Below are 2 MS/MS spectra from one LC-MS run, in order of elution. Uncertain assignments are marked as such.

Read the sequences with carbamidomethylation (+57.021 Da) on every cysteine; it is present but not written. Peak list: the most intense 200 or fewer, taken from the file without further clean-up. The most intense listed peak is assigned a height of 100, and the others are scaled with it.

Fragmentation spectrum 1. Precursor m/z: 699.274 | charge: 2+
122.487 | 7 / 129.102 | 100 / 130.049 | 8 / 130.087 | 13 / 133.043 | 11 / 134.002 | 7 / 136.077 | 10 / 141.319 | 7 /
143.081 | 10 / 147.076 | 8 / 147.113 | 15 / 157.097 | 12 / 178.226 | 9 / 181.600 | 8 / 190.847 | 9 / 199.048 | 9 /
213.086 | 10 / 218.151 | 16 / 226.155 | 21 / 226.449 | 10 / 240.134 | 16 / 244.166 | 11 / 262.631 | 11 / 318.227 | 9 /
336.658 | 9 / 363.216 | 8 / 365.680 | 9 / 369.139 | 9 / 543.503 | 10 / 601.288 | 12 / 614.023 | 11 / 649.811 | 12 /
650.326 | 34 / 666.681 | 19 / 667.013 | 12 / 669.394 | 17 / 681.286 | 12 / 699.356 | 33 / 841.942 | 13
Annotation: none
Proposed sequence: unidentified

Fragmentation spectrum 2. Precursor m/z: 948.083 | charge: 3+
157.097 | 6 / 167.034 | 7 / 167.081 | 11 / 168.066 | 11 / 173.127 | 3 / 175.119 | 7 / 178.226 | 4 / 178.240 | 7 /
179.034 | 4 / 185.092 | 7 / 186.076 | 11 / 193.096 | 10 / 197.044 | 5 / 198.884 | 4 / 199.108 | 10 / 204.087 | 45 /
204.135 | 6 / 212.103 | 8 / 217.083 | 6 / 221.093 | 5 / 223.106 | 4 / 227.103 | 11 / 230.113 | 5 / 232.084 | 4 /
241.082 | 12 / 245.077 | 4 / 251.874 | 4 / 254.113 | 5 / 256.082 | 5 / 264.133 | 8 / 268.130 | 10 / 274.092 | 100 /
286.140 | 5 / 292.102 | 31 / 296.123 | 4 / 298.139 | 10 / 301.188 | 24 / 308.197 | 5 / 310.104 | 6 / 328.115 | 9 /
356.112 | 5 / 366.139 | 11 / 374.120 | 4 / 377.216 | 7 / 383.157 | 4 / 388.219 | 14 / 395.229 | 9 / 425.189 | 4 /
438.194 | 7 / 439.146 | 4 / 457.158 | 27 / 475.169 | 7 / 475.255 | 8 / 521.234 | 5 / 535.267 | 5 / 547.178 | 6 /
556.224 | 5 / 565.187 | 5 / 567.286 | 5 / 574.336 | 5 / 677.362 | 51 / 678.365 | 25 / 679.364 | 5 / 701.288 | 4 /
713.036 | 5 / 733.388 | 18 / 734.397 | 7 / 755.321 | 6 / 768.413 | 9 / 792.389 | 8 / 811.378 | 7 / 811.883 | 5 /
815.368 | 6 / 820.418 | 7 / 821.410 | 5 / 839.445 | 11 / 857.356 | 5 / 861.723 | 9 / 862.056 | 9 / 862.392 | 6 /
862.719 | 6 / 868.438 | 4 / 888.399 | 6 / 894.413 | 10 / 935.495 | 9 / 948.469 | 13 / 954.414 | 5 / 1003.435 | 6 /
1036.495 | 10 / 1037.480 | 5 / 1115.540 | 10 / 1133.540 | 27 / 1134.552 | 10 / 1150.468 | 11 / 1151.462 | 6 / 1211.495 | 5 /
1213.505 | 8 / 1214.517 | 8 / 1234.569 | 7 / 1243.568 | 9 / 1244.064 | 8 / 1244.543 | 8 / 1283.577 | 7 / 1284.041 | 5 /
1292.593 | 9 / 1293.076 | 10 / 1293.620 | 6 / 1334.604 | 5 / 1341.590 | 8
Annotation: 204.135 (y2 +GK) | 301.188 (y3 +P) | 388.219 (y4 +S) | 733.388 (y7 +PTF) | 820.418 (y8 +S) | 1036.495 (y10 +SE) | 1133.540 (y11 +P) | 567.286 (y11^2+) | 221.093 (b2 +GY) | 1115.540 (y11-H2O) | 701.288 (b6-H2O) | 193.096 (a2) | 734.397 (y7 isotope) | 1134.552 (y11 isotope)
Proposed sequence: GYSYFTGSSPPLS[Phospho]PSTPSESPTFSPGK
Reliability: 0.30
Could also be: GYSYFTGSS[Phospho]PPLSPSTPSESPTFSPGK (0.20); GYS[Phospho]YFTGSSPPLSPSTPSESPTFSPGK (0.10); GYSY[Phospho]FTGSSPPLSPSTPSESPTFSPGK (0.10)
The doubt is over which residue is modified.

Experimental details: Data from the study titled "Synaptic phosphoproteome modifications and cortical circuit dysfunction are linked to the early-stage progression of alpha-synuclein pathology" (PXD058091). Derived from Mus musculus. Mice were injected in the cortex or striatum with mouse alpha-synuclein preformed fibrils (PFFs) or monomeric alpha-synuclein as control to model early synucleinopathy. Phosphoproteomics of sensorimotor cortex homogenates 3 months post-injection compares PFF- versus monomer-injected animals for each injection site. Cortex homogenized in ammonium bicarbonate with inhibitors, acetone precipitated, reduced/alkylated (iodoethanol), barocycler trypsin digestion, C18 desalting, PolyMAC phosphopeptide enrichment; nanoLC C18 160-min gradient, Orbitrap Fusion Lumos DDA HCD. Sample conditions: strain: C57; material: sensorimotor cortex homogenate; treatment: alpha-synuclein preformed fibrils; time: 3 months post-injection; extract: phosphopeptide enrichment (PolyMAC). Protease for the digest: trypsin. These are HCD spectra acquired on Orbitrap Fusion Lumos.